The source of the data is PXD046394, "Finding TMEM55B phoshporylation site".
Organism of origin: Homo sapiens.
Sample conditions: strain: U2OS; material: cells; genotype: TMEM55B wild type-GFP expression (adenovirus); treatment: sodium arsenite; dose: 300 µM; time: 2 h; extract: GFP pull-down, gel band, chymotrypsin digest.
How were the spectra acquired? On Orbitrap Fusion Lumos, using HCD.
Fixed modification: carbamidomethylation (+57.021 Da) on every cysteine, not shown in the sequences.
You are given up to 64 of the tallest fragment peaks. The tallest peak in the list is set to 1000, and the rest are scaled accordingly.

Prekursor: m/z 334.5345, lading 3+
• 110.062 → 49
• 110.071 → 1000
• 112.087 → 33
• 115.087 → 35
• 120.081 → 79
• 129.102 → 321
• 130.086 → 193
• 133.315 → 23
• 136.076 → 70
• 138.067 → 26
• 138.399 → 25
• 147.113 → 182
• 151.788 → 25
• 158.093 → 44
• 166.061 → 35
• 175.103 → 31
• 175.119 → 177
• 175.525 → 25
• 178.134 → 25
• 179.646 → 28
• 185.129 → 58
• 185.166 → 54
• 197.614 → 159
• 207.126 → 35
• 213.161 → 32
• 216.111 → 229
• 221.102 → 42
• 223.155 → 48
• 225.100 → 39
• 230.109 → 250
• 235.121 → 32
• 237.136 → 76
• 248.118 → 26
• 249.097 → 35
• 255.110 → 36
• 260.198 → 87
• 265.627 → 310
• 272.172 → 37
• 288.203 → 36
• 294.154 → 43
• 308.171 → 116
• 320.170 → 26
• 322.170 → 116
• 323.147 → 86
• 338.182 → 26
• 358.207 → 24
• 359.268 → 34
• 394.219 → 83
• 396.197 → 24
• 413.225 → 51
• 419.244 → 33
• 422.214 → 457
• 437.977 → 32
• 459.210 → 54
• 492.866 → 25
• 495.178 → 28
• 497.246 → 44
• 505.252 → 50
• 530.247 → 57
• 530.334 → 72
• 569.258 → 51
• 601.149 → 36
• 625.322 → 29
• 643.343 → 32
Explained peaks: immonium H 110.071; y1-H2O 129.102; y1-NH3 130.086; y1 147.113; internal AL 185.129; internal LV-CO 185.166; internal PH-CO 207.126; internal LV 213.161; b4-H2O++ 221.102; b2 225.100; b4++ 230.109; internal PH 235.121; y2 260.198; b5++ 265.627; a3 294.154; b6++ 322.170; y3 359.268; b8-H2O++ 419.244; b4 459.210; b5 530.247; b6-H2O 625.322; b6 643.343
Match: HSPHALVLK
How sure: 0.99
Modified residues: none; Chemical formula: C46H76N14O11; Explained intensity: 53%; Cleavages seen: 6 of 8; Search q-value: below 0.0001; Organism: Homo sapiens; Measured neutral mass: 1000.582 Da; Residues the ladder does not order: H1-S2, P3-H4